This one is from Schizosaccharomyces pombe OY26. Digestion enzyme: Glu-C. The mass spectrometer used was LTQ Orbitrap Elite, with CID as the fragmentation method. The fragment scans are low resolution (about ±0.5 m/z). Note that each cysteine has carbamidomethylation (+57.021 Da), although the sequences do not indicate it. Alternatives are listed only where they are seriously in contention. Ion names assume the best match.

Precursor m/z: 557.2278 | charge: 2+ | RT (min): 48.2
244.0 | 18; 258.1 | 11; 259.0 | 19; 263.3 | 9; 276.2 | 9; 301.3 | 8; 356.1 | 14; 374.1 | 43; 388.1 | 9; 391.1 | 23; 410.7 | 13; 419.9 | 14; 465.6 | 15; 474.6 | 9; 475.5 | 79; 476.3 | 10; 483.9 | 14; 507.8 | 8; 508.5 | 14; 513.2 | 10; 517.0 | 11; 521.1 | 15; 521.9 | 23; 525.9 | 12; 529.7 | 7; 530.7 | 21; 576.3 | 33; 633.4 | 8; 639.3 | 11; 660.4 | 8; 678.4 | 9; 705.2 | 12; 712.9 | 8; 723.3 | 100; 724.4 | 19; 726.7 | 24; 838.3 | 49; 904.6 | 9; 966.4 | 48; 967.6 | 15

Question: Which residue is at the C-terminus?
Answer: E, glutamate.

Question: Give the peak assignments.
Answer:
ion	m/z
y2	276.2
y3	391.1
y5	639.3
b3	388.1
b5	576.3
b6	723.3
b7	838.3
b7++	419.9
b8	966.4
b8++	483.9
y2-H2O	258.1
b6 iso1	724.4
b8 iso1	967.6

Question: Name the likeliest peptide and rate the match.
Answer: HYSSTFDQE, 0.99

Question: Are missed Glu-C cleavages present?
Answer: No missed cleavages.

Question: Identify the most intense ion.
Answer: m/z 723.3 = b6; the first 6 residues (HYSSTF), charge 1+.

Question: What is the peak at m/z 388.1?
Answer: m/z 388.1, ion b3, the first 3 residues (HYS), charge 1+.

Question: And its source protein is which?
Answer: Extragenic suppressor of kinetochore protein 1 (ekc1, O74511), residues 618 to 626.